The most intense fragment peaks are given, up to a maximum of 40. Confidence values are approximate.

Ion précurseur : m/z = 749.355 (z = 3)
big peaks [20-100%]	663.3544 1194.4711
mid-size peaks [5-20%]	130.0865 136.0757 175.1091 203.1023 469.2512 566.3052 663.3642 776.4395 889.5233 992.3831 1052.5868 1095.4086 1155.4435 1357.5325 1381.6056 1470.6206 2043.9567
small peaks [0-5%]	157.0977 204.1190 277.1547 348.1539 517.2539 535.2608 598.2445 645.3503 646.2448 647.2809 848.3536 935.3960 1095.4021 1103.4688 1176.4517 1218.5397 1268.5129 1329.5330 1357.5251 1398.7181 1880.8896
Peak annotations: 663.3544 y(6); 1194.4711 b(10); 1357.5325 b(11); 776.4395 y(7); 136.0757 immonium Y; 175.1091 a(2); 2043.9567 y(17); 203.1023 b(2); 1470.6206 b(12); 566.3052 y(5); 469.2512 y(4); 889.5233 y(8); 1052.5868 y(9); 130.0865 y(1)-17; 1329.5330 a(11); 348.1539 b(3)-18; 1880.8896 y(16); 1176.4517 b(10)-18; 277.1547 int(YI); 1398.7181 y(12); 1095.4021 b(9); 517.2539 int(PPHGQ)
Plausible peptides:
#1 TTYTDEHSC(+57.02)VYILPPHGQK (99%)
PTMs: carbamidomethylation on C9
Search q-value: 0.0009
Protein: Salivary lipocalin (TSGP1, F6K8G8)
Neutral mass: 2245.043 Da
Order not shown by the fragments: T4-H7, S8-C9, H16-K19

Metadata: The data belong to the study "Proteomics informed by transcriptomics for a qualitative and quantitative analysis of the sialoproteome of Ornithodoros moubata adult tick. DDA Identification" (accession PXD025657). The biological source of the sample is Ornithodoros moubata. Experimental condition: material: saliva; time: adult. The enzyme used for digestion was trypsin. Analysis was carried out on TripleTOF 6600.